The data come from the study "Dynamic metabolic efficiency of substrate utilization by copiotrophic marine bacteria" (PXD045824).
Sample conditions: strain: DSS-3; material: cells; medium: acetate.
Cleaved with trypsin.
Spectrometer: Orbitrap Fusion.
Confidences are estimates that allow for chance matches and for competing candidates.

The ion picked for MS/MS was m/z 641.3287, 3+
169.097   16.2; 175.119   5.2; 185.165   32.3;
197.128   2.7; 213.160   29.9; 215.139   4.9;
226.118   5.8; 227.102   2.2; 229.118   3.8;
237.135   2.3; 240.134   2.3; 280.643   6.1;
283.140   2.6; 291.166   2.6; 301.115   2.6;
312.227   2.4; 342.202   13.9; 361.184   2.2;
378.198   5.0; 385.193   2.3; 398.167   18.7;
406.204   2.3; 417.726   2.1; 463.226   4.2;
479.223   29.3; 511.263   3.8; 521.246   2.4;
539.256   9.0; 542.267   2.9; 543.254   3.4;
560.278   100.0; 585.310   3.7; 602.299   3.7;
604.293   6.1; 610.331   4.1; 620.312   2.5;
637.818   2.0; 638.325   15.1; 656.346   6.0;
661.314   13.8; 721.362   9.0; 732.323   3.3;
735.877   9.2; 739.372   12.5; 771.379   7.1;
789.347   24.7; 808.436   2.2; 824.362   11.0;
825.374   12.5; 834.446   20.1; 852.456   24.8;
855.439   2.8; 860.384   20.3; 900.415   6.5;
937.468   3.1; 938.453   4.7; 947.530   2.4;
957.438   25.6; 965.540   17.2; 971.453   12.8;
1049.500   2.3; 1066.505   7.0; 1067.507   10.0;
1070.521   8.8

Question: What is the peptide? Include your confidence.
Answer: TGATAHVTLIPAGGDPGSGSR, near certain

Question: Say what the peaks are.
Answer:
y6 560.278
y11++ 479.223
y11 957.438
b9 852.456
y9 789.347
y10 860.384
b9-H2O 834.446
internal PAGGD 398.167
b10 965.540
internal PA 169.097
b7 638.325
b8 739.372
b8-H2O 721.362
b6 539.256
y12 1070.521
y6++ 280.643
internal PAG 226.118
y1 175.119
internal TL 215.139
y5 463.226
a7 610.331
a6 511.263
y6-NH3 543.254
y8 732.323
y6-H2O 542.267
internal TL-H2O 197.128
internal PAGG 283.140
internal AGGD 301.115
b7-H2O 620.312
b10-H2O 947.530
b6-H2O 521.246
internal HV 237.135
y4 406.204
b8-H2O++ 361.184
b9-H2O++ 417.726
Probably mixed in: IVEIYGPESSGK/2 at m/z 639.83, with b2 213.160, y3 291.166, b3 342.202, y4 378.198, y6 604.293, y7 661.314, y10 1066.505